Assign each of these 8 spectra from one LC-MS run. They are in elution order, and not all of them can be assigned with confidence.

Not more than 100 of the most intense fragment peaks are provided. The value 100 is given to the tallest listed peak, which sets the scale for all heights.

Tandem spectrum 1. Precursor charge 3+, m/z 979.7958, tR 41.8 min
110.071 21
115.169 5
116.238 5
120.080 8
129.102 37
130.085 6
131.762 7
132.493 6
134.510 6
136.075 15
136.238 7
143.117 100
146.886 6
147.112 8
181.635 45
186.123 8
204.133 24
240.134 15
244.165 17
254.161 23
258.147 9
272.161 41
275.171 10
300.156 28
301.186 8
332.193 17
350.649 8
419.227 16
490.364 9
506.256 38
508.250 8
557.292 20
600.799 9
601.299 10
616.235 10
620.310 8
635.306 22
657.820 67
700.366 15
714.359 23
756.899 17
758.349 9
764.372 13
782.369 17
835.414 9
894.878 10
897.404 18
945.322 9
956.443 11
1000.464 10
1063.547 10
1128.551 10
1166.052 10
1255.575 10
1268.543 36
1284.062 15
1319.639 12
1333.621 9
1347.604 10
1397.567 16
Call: [Carbamidomethyl]-LEKEIETYHNLLEGGQEDFESSGAGK
Confidence in the match: 40%
Other contenders: LE[Carbamidomethyl]KEIETYHNLLEGGQEDFESSGAGK, probability 30%
Same sequence; the site is what is uncertain.
Ions assigned for the leading candidate: 143.117 (a1), 657.820 (b10++), 272.161 (a2), 506.256 (y6), 129.102 (y1-H2O), 1268.543 (y13), 300.156 (b2), 204.133 (y2), 714.359 (b11++), 635.306 (y7), 110.071 (H immonium), 557.292 (b4), 897.404 (y9), 782.369 (y8), 332.193 (y4), 419.227 (y5), 1397.567 (y14), 136.075 (Y immonium), 764.372 (y8-H2O), 1319.639 (y24++), 275.171 (y3), 1063.547 (b8), 601.299 (b9++ 13C), 1255.575 (y23++), 258.147 (y3-NH3), 835.414 (b13++), 600.799 (b9++), 147.112 (y1), 120.080 (F immonium), 186.123 (y2-H2O), 130.085 (y1-NH3)

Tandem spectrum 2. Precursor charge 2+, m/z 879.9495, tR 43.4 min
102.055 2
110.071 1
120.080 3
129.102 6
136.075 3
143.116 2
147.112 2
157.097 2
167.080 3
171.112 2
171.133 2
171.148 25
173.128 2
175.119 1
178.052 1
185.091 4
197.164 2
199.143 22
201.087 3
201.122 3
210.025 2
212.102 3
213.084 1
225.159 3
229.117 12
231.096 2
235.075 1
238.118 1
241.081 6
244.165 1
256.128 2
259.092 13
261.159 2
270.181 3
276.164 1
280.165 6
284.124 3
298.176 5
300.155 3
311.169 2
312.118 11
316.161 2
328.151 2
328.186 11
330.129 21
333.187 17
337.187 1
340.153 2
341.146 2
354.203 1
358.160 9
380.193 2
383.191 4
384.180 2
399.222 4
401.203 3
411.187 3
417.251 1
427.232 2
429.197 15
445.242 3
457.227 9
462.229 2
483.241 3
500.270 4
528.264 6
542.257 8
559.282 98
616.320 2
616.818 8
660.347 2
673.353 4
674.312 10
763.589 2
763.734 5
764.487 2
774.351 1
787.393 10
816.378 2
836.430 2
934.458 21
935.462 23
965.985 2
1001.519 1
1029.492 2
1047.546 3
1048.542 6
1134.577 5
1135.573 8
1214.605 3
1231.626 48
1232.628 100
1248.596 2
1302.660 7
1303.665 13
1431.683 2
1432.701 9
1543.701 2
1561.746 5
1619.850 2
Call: VVEEAPSIFLDPE[Carbamidomethyl]TR
Confidence in the match: 60%
Other contenders: none
Ions assigned: 559.282 (y4), 1231.626 (y10), 171.148 (a2), 935.462 (y7 13C), 199.143 (b2), 934.458 (y7), 330.129 (int. EEA), 429.197 (int. VEEA), 259.092 (int. EE), 229.117 (int. VE), 312.118 (int. EEA-H2O), 328.186 (b3), 674.312 (y5), 787.393 (y6), 358.160 (int. VEE), 457.227 (b4), 542.257 (y4-NH3), 1302.660 (y11), 241.081 (int. EE-H2O), 280.165 (int. PSI-H2O), 528.264 (b5), 298.176 (int. PSI), 1134.577 (y9), 185.091 (int. PS), 673.353 (int. PSIFLD), 500.270 (a5), 1214.605 (y10-NH3), 1047.546 (y8), 445.242 (int. PSIF), 167.080 (int. PS-H2O), 201.087 (int. EA), 284.124 (int. PE[Carbamidomethyl]), 201.122 (int. SI), 120.080 (F immonium), 616.320 (y10++), 231.096 (int. EE-CO), 462.229 (y3), 261.159 (int. IF), 157.097 (int. PS-CO), 173.128 (int. SI-CO), 102.055 (E immonium), 256.128 (int. APS), 238.118 (int. APS-H2O), 213.084 (int. DP), 175.119 (y1), 276.164 (y2)

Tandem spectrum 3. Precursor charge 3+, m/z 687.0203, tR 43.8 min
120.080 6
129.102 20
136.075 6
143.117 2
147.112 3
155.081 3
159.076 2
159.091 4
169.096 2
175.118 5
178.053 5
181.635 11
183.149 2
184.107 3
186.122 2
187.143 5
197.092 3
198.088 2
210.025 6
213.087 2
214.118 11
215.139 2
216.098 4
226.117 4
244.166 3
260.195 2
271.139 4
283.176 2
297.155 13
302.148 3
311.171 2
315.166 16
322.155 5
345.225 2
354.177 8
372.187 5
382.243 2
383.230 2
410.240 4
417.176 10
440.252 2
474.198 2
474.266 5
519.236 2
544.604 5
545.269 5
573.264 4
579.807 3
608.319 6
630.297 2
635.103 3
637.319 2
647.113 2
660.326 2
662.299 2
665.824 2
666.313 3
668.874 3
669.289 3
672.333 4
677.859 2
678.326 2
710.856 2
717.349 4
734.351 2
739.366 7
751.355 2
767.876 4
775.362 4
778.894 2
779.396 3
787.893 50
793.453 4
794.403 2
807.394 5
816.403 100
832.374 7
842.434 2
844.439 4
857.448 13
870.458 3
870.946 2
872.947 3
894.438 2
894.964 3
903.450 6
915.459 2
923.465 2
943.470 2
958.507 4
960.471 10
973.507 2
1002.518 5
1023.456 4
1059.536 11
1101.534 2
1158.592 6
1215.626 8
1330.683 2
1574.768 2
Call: VNTIPGFDGVVKDAD[Carbamidomethyl]EAVR
Confidence in the match: 50%
Other contenders: VNTIPGFDGVVKD[Carbamidomethyl]ADEAVR, probability 20%
Same sequence; the site is what is uncertain.
Ions assigned for the leading candidate: 816.403 (y15++), 315.166 (b3), 297.155 (b3-H2O), 214.118 (b2), 1059.536 (y9), 960.471 (y8), 417.176 (int. PGFD), 1215.626 (y11), 739.366 (y13++), 832.374 (y7), 120.080 (F immonium), 608.319 (y11++), 474.266 (y4), 807.394 (y15-H2O++), 187.143 (int. TI-CO), 175.118 (y1), 717.349 (y6), 573.264 (int. PGFDGV), 216.098 (int. NT), 767.876 (y14++), 410.240 (b4-H2O), 302.148 (int. PGF), 872.947 (y16++), 155.081 (int. PG), 197.092 (b2-NH3), 579.807 (y10++), 665.824 (y12++), 474.198 (int. PGFDG), 198.088 (int. NT-H2O), 923.465 (y17++), 186.122 (a2), 345.225 (y3), 215.139 (int. TI)

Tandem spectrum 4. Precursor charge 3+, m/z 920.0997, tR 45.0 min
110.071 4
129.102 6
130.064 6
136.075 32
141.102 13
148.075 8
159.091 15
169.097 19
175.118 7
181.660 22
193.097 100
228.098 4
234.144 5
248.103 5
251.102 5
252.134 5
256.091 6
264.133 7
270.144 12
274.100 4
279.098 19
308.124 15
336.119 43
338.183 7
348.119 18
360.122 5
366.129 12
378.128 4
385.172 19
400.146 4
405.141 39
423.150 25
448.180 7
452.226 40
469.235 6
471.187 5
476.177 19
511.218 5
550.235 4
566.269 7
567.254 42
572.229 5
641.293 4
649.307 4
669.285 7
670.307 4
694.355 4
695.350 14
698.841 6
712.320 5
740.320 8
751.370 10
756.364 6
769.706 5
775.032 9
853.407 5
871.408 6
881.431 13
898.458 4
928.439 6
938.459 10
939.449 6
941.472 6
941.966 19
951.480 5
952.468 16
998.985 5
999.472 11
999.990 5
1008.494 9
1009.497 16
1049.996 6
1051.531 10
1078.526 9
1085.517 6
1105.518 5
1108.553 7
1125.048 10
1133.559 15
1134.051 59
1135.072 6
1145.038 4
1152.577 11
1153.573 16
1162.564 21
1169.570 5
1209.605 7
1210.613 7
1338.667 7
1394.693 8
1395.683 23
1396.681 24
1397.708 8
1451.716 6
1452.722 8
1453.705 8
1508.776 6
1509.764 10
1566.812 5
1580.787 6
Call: [Carbamidomethyl]-YDSAPATDGSGTALGWTVAWKNNYR
Confidence in the match: 35%
Other contenders: none
Ions assigned: 193.097 (a1), 336.119 (b2), 452.226 (y3), 405.141 (b3-H2O), 136.075 (Y immonium), 423.150 (b3), 476.177 (b4-H2O), 385.172 (int. PATD), 308.124 (a2), 159.091 (W immonium), 270.144 (int. PAT), 1394.693 (y11), 338.183 (y2), 566.269 (y4), 175.118 (y1), 951.480 (y7), 252.134 (int. PAT-H2O), 1145.038 (b22-H2O++), 694.355 (y5)

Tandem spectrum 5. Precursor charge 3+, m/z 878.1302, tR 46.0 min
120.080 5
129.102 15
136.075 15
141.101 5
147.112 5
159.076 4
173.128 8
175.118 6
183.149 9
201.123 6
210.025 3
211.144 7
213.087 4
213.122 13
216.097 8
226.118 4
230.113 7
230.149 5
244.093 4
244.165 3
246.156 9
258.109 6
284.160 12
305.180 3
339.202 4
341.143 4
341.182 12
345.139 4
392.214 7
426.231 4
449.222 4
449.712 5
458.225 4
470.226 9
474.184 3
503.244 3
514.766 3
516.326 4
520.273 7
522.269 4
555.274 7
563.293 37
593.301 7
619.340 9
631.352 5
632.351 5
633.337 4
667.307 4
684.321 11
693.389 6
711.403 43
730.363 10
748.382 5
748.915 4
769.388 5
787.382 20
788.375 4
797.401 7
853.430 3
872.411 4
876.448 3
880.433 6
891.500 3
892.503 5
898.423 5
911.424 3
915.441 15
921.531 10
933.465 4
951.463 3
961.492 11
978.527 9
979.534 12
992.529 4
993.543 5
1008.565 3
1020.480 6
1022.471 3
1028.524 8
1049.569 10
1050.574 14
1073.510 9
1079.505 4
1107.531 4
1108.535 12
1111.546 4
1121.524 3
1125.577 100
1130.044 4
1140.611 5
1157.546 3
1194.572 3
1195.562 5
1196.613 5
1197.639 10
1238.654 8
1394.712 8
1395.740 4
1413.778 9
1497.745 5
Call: [Formyl]-IAAGEKIPLSQEEIPLQGHAFEAR
Confidence in the match: 90%
Other contenders: none
Modified residues: formylation on the N-terminus
Explained intensity: 59%
Ions assigned: 1125.577 (y10), 711.403 (b7), 563.293 (y10++), 787.382 (y7), 915.441 (y8), 213.122 (b2), 284.160 (b3), 341.182 (b4), 961.492 (y17++), 684.321 (int. PLSQEE), 730.363 (y6), 921.531 (b9), 183.149 (int. IP-CO), 470.226 (b5), 246.156 (y2), 1394.712 (b13), 1238.654 (y11), 1028.524 (y9), 216.097 (int. SQ), 173.128 (int. LS-CO), 230.113 (int. QE-CO), 593.301 (y5), 555.274 (int. PLSQE), 211.144 (int. IP), 175.118 (y1), 258.109 (int. QE), 693.389 (b7-H2O), 201.123 (int. LS), 449.712 (y8-NH3++), 120.080 (F immonium), 898.423 (y8-NH3), 522.269 (y4), 426.231 (int. PLSQ), 458.225 (y8++), 339.202 (int. PLQ), 633.337 (b12++), 345.139 (int. SQE), 449.222 (y8-H2O++), 514.766 (y9++), 474.184 (int. SQEE), 1008.565 (b10)

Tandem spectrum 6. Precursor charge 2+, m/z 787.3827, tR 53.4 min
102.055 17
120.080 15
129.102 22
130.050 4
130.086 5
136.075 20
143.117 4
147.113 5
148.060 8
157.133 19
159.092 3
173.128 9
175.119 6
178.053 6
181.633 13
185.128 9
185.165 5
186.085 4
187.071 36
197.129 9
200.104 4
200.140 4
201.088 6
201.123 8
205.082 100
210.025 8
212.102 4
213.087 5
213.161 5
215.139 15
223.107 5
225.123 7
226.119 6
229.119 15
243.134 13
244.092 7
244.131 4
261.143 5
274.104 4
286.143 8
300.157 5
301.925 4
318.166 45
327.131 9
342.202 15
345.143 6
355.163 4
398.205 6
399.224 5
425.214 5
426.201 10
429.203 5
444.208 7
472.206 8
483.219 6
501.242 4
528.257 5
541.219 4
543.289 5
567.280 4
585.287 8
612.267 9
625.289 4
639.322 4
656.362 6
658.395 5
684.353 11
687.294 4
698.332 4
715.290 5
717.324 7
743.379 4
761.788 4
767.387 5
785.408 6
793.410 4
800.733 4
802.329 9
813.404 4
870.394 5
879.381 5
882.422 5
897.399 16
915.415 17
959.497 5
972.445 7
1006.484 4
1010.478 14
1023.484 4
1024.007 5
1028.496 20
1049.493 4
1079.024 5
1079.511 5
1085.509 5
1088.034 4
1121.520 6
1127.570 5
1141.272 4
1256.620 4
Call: AGDTVGEGDLLVELE[Carbamidomethyl]
Confidence in the match: 75%
Other contenders: none
Ions assigned: 205.082 (y1), 318.166 (y2), 187.071 (y1-H2O), 1028.496 (b11), 102.055 (E immonium), 915.415 (b10), 897.399 (b10-H2O), 342.202 (int. DLL), 1010.478 (b11-H2O), 426.201 (b5-H2O), 612.267 (b7-H2O), 802.329 (b9), 327.131 (b4-H2O), 286.143 (int. VGE), 444.208 (b5), 244.092 (b3), 345.143 (b4), 483.219 (b6-H2O), 399.224 (int. GDLL), 528.257 (y4-H2O), 300.157 (y2-H2O), 1127.570 (b12), 429.203 (y3-H2O), 501.242 (b6), 274.104 (int. GDT), 687.294 (b8), 1256.620 (b13)

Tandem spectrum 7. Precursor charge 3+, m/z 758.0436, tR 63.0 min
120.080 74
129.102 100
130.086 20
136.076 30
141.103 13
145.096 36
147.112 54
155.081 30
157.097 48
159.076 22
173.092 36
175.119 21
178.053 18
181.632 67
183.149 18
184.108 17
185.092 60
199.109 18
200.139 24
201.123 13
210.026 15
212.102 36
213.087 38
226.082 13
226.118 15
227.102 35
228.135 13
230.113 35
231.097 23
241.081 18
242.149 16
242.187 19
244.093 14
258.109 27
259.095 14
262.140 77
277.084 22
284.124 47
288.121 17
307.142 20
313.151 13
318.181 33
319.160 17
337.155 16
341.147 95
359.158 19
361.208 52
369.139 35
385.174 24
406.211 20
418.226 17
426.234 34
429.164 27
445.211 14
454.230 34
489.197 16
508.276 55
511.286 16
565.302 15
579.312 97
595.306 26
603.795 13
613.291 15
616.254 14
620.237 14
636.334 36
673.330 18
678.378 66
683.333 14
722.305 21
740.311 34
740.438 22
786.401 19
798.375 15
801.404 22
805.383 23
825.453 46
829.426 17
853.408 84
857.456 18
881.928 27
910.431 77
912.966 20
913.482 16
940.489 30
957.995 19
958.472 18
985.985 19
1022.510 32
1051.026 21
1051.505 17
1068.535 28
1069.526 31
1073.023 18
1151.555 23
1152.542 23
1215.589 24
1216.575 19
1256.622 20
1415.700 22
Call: [Carbamidomethyl]-ATEEQLKTVM[Oxidation]ENFVAFVDK
Confidence in the match: 55%
Other contenders: ATE[Carbamidomethyl]EQLKTVM[Oxidation]ENFVAFVDK, probability 10%; ATEE[Carbamidomethyl]QLKTVM[Oxidation]ENFVAFVDK, probability 5%
Same sequence; the site is what is uncertain.
Ions assigned for the leading candidate: 129.102 (y1-H2O), 579.312 (y5), 341.147 (b3-H2O), 262.140 (y2), 120.080 (F immonium), 678.378 (y6), 508.276 (y4), 147.112 (y1), 361.208 (y3), 825.453 (y7), 212.102 (b2-H2O), 230.113 (b2), 318.181 (int. FVA), 940.489 (b8-H2O), 1068.535 (y9), 1215.589 (y10), 1415.700 (y12), 130.086 (y1-NH3), 359.158 (b3), 958.472 (b8), 1051.505 (y9-NH3), 616.254 (b5)

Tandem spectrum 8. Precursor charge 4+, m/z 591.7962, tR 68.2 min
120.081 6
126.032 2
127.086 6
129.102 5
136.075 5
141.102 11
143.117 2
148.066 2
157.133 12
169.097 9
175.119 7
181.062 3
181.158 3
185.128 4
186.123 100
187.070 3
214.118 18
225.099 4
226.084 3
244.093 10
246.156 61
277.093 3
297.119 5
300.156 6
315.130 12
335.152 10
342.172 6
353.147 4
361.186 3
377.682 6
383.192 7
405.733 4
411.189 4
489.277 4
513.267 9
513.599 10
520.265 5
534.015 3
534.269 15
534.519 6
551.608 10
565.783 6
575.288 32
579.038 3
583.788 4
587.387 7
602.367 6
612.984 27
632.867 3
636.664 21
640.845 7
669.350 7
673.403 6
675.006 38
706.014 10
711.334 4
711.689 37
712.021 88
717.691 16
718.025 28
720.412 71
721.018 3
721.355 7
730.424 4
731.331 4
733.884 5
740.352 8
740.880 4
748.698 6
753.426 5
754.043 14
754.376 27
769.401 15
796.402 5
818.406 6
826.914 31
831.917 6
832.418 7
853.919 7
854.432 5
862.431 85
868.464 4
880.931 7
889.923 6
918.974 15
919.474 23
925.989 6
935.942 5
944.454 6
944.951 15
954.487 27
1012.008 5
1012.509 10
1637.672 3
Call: NVQDAIADAE[Carbamidomethyl]QRGEHALKDAR
Confidence in the match: 50%
Other contenders: NVQDAIADAEQRGE[Carbamidomethyl]HALKDAR, probability 20%
Same sequence; the site is what is uncertain.
Ions assigned for the leading candidate: 186.123 (a2), 862.431 (y15++), 246.156 (y2), 675.006 (y18+++), 575.288 (y15+++), 826.914 (y14++), 718.025 (y19+++ 13C), 612.984 (y16+++), 954.487 (y17++), 919.474 (y16++ 13C), 636.664 (y17+++), 214.118 (b2), 717.691 (y19+++), 918.974 (y16++), 769.401 (y13++), 157.133 (int. AI-CO), 315.130 (int. E[Carbamidomethyl]Q), 244.093 (int. QD), 551.608 (y14+++), 513.599 (y13+++ 13C), 1012.509 (y18++ 13C), 513.267 (y13+++), 640.845 (y11++), 853.919 (y15-NH3++), 175.119 (y1), 342.172 (b3), 673.403 (y6), 300.156 (int. DAI), 818.406 (y14-NH3++), 602.367 (y5), 1012.008 (y18++), 733.884 (y12++), 297.119 (int. E[Carbamidomethyl]Q-H2O), 185.128 (int. AI), 489.277 (y4), 405.733 (y7++), 361.186 (y3), 187.070 (int. DA)

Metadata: Species of origin: Mus musculus. Sample conditions: material: keratinocytes; genotype: Cre-inducible TurboID-MAP3K1 transgenic. enzyme=trypsin. MS2 spectra: HCD, acquired on Orbitrap Eclipse.